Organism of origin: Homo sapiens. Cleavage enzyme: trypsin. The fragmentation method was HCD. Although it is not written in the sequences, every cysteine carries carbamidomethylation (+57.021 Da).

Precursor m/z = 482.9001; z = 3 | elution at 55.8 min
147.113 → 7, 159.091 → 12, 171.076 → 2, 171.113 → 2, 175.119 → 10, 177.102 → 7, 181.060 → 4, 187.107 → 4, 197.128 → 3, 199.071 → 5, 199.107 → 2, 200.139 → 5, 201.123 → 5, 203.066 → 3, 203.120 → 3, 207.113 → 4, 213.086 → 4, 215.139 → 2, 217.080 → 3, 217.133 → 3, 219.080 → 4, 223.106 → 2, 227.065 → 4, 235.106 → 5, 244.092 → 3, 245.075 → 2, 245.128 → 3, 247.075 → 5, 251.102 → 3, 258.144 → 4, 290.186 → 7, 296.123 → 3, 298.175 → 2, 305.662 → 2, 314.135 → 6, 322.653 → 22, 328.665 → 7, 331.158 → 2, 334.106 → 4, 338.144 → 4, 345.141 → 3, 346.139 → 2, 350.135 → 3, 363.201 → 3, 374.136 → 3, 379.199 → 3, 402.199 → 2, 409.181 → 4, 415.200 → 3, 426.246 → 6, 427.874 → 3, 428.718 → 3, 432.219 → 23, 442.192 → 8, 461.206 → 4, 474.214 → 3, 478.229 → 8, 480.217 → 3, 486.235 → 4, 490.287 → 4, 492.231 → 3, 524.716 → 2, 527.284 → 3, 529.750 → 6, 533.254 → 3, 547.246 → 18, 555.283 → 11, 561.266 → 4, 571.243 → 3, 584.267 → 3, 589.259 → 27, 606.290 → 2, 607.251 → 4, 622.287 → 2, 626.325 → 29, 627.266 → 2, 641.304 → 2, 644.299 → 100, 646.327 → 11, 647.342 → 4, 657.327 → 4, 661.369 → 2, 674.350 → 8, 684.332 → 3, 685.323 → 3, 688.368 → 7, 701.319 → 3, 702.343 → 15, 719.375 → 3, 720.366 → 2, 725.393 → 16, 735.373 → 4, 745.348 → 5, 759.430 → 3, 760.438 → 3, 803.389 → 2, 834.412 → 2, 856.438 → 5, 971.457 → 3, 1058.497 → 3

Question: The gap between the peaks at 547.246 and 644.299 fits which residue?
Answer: The spacing of 97.053 matches proline (P), whose residue mass is 97.053.

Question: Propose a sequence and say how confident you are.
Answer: FPTDQLTPDQER - confident, 99%

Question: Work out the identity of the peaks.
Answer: 175.119 y1, 432.219 y3, 547.246 y4, 644.299 y5, 322.653 y5^2+, 745.348 y6, 245.128 b2, 461.206 b4, 589.259 b5, 702.343 b6, 803.389 b7, 627.266 y5-NH3, 641.304 y11-H2O^2+, 684.332 b6-H2O, 685.323 b6-NH3, 217.133 a2, 561.266 a5, 674.350 a6, 171.113 internal PT-CO, 197.128 internal LT-H2O, 199.071 internal TD-H2O, 199.107 internal PT, 213.086 internal PD, 215.139 internal LT, 217.080 internal TD, 244.092 internal DQ, 296.123 internal PTD-H2O, 314.135 internal PTD, 345.141 internal TDQ, 442.192 internal PTDQ